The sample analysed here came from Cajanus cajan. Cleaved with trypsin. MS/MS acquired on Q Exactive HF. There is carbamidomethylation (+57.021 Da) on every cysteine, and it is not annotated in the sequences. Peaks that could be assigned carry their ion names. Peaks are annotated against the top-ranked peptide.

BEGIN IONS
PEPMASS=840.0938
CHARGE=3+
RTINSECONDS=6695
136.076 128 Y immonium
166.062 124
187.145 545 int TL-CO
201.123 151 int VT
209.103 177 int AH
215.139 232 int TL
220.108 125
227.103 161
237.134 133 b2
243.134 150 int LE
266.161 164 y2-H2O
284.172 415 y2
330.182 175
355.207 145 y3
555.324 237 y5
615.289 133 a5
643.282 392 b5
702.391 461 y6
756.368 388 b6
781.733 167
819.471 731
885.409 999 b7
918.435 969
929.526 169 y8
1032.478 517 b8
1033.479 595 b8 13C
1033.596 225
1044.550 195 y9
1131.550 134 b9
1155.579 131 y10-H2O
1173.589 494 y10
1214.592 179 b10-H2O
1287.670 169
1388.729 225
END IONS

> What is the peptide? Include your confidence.
VHDQYLEFVTLEDNLFSLAHK
Certainty: 0.99

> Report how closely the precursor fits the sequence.
The calculated m/z equals 840.0919; accordingly, the error equals +2.2 ppm.

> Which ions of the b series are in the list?
b2, b5, b6, b7, b8 and b9.

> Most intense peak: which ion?
Assignment for m/z 885.409: b7, i.e. the first 7 residues (VHDQYLE), charge 1+.